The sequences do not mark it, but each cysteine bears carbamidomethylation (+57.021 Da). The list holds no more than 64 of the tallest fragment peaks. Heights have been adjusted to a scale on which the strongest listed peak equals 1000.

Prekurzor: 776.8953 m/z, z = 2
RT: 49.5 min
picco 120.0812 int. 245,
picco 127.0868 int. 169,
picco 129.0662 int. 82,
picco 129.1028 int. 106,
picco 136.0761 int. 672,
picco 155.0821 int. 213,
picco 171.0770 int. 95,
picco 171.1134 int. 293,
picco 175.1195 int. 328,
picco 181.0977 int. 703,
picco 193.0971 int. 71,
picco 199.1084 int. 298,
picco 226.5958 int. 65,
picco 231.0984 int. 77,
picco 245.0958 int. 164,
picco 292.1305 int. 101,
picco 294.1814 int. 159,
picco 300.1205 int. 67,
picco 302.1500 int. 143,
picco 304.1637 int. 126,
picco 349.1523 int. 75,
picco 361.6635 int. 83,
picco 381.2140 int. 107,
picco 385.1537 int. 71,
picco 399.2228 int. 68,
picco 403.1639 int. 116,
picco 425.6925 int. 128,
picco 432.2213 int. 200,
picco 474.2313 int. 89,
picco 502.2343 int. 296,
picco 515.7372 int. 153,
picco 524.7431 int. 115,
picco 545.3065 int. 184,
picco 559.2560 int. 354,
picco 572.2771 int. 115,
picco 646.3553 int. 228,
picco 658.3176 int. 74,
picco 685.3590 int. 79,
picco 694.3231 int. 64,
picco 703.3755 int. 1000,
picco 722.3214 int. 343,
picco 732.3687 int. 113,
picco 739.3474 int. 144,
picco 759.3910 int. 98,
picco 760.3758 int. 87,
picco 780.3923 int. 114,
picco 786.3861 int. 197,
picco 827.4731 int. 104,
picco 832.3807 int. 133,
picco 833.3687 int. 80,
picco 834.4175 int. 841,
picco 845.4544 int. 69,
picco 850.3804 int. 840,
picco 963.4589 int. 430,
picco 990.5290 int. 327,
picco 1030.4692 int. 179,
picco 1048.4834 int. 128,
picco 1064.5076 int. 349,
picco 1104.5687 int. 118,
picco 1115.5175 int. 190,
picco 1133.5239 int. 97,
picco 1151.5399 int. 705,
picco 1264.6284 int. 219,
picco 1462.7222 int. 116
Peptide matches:
  GPFFNPLGFGKDEK (0.60)
Assigned peaks: 780.3923 -> y7; 990.5290 -> y9; 1104.5687 -> y10; 155.0821 -> b2; 302.1500 -> b3; 129.1028 -> y1-H2O; 127.0868 -> a2; 120.0812 -> imm F

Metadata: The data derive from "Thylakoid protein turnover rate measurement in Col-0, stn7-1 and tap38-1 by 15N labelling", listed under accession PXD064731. The sample was sourced from Arabidopsis thaliana. The sample: strain: Col-0; genotype: wild type; treatment: 15N metabolic labelling. The protein sample was treated with trypsin for digestion. The instrument was Orbitrap Exploris 240, and the fragmentation method was HCD.